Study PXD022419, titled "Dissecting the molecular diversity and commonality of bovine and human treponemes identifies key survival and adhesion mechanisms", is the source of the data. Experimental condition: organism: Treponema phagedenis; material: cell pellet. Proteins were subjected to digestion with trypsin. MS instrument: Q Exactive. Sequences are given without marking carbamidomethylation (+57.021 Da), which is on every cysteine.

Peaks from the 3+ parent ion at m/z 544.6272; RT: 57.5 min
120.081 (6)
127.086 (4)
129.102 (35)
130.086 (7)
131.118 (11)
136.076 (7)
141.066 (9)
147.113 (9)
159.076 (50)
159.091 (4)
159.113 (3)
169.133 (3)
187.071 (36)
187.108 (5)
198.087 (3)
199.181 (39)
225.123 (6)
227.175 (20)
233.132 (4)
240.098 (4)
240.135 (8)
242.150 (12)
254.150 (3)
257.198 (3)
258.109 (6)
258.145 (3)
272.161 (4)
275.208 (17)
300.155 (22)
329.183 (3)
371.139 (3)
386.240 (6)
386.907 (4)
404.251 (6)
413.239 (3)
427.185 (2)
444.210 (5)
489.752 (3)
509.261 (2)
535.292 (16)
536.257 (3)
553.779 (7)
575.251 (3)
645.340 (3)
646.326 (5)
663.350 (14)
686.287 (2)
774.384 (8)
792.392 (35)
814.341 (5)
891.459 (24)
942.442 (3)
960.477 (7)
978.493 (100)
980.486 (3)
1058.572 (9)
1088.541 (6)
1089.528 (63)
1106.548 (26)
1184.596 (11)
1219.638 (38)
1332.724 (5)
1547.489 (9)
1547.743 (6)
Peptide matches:
- DALLLQSVEQMEKK - 99%
Monoisotopic mass: 1630.8600 Da; Precursor mass error: -0.1 ppm; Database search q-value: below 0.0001; Protein match: Pyridine nucleotide-disulfide oxidoreductase (FUT82_17000, A0A0B7GSM5); Residues: 56-69
Ions assigned: 129.102 = y1-H2O; 130.086 = y1-NH3; 147.113 = y1; 159.076 = a2; 159.113 = SV-CO internal; 187.071 = b2; 187.108 = SV internal; 199.181 = LL-CO internal; 227.175 = LL internal; 240.098 = EQ-H2O internal; 240.135 = EK-H2O internal; 242.150 = LQ internal; 257.198 = y2-H2O; 258.109 = EQ internal; 258.145 = EK internal; 272.161 = a3; 275.208 = y2; 300.155 = b3; 329.183 = LQS internal; 386.240 = y3-H2O; 404.251 = y3; 413.239 = b4; 444.210 = QSVE internal; 489.752 = y8(2+); 535.292 = y4; 553.779 = y9(2+); 645.340 = y5-H2O; 646.326 = y5-NH3; 663.350 = y5; 774.384 = y6-H2O; 792.392 = y6; 891.459 = y7; 960.477 = y8-H2O; 978.493 = y8; 1088.541 = y9-H2O; 1089.528 = y9-NH3; 1106.548 = y9; 1219.638 = y10; 1332.724 = y11